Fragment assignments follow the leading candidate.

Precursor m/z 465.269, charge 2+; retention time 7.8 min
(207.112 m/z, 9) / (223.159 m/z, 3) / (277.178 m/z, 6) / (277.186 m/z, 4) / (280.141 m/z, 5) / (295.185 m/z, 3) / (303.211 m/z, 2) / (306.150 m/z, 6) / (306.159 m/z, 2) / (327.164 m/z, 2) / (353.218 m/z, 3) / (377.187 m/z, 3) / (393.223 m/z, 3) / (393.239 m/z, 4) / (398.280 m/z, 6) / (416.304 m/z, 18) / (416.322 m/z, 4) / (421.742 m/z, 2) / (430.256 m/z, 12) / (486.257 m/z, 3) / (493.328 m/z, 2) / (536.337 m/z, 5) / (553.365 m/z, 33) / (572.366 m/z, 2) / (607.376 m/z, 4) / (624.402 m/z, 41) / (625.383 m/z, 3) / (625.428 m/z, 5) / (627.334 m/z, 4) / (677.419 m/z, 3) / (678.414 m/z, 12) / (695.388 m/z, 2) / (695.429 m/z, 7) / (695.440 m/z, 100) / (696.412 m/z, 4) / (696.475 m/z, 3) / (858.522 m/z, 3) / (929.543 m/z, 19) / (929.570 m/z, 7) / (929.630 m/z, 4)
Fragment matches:
416.30: y3 +LKR
553.37: y4 +H
277.19: y4(2+)
624.40: y5 +A
695.44: y6 +A
306.15: b3 +AYA
377.19: b4 +A
627.33: b6 +HL
536.34: y4-NH3
607.38: y5-NH3
678.41: y6-NH3
207.11: a2
929.54: precursor
Matches:
1. AYAAHLKR | 99%
Modifications: none; Formula: C42H68N14O10; Theoretical neutral mass: 928.5243 Da; Matched intensity: 71%; Bonds covered: 5 of 7; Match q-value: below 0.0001; Neutral mass: 928.523 Da

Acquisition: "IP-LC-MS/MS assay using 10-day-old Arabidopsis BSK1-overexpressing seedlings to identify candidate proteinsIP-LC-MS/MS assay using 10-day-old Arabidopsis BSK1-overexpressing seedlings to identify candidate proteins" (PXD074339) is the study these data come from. This one is from Arabidopsis thaliana. Conditions of this sample: material: seedlings; time: 10 days; extract: anti-GFP immunoprecipitation. Digestion protease: trypsin. Fragmentation was carried out by CID, with timsTOF Pro as the instrument.